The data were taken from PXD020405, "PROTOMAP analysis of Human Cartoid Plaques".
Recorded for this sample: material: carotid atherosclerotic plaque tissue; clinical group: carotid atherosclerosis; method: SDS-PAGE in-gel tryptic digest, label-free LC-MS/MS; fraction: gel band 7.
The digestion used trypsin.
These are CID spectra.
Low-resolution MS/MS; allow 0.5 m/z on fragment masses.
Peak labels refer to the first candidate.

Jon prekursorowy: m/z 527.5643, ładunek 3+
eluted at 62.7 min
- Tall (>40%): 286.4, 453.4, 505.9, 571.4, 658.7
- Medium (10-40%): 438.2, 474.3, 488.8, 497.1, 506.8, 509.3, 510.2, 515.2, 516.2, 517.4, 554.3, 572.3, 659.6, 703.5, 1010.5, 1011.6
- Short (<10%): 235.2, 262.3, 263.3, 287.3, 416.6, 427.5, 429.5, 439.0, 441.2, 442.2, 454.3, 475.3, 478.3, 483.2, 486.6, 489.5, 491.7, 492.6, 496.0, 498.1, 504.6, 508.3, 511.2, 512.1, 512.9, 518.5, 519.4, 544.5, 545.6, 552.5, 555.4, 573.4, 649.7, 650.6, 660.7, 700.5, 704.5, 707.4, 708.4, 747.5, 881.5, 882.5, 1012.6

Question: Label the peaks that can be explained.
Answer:
- 262.3: y2+
- 474.3: y4+
- 571.4: y5+
- 286.4: y5++
- 700.5: y6+
- 438.2: y7++
- 552.5: y9++
- 478.3: b3+
- 707.4: b5+
- 881.5: b6+
- 1010.5: b7+
- 505.9: b7++
- 497.1: b7-H2O++
- 554.3: b8++ or y5-NH3+
- 475.3: y4+ iso1
- 572.3: y5+ iso1
- 1011.6: b7+ iso1

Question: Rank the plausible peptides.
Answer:
- KYWNDC[Propionamide]EPPDSR	fairly high, 90%

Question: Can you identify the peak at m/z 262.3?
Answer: mz=262.3; ion=y2+; description=the last 2 residues (SR), charge 1+

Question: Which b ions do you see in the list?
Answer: b3, b5, b6 and b7.

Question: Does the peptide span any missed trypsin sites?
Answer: It contains 1, located after K1.